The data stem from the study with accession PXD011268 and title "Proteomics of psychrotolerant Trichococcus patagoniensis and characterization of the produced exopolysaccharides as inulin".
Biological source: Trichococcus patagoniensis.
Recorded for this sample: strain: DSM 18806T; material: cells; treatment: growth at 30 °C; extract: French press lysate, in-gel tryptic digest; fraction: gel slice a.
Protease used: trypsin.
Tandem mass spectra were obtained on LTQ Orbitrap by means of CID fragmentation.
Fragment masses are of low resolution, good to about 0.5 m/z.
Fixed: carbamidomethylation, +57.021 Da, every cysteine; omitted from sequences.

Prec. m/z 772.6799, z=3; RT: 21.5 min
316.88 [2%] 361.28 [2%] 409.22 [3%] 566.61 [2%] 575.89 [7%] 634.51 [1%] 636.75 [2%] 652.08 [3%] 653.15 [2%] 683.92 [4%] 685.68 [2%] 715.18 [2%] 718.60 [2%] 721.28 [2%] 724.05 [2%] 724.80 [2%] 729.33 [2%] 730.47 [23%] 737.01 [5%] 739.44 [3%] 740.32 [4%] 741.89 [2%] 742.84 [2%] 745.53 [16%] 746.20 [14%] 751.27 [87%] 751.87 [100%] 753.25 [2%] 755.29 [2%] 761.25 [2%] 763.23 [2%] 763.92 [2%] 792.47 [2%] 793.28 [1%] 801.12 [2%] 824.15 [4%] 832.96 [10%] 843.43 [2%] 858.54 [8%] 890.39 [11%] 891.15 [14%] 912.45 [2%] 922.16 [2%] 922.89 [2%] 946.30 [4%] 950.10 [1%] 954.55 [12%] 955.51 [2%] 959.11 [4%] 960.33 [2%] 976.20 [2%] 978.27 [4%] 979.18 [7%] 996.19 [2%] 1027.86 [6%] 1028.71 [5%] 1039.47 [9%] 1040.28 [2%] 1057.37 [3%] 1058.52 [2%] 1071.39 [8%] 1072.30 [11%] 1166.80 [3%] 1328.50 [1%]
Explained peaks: y3 +ADR = 361.28, y6 +ERD = 761.25, y9++ +EM(ox)L = 575.89, y11++ +TD = 683.92, y12++ +I = 740.32, y14++ +QG = 832.96, y15++ +D = 890.39, y16++ +K = 954.55, y17++ +F = 1027.86, b3 +M(ox)NF = 409.22, b5 +KD = 652.08, b18++ = 1071.39
Putative IDs:
1. M(ox)NFKDQGITDEM(ox)LERDADR (99%)
Modified residues: oxidation on M1 and oxidation on M12; Molecular formula: C93H150N28O37S2; Error: +0.9 ppm; Bond coverage: 10 of 18; Source protein: Aldehyde-alcohol dehydrogenase (C8U37_1337, A0A2T5I843); Observed mass: 2315.018 Da; Stretches of unproven order: M1-N2, Q6-G7, T9-D10, E11-L13, E14-D16, A17-D18